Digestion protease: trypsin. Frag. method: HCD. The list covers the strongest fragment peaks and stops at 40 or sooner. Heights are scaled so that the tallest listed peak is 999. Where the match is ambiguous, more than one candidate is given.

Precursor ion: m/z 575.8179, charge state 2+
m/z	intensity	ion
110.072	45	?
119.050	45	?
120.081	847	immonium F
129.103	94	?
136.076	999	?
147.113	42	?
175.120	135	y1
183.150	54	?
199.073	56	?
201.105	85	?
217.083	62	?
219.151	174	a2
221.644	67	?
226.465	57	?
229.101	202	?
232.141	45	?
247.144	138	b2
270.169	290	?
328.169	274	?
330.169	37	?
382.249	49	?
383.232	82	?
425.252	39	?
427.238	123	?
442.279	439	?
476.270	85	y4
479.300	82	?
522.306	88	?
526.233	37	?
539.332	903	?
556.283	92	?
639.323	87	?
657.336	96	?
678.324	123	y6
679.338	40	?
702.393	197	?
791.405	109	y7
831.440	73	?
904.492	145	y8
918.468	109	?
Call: FVLLSDGLMR, 0.99
Chemical formula: C52H87N13O14S; Calculated monoisotopic mass: 1149.6216 Da; Error: -0.3 ppm; Explained intensity: 26%; Bond coverage: 5 of 9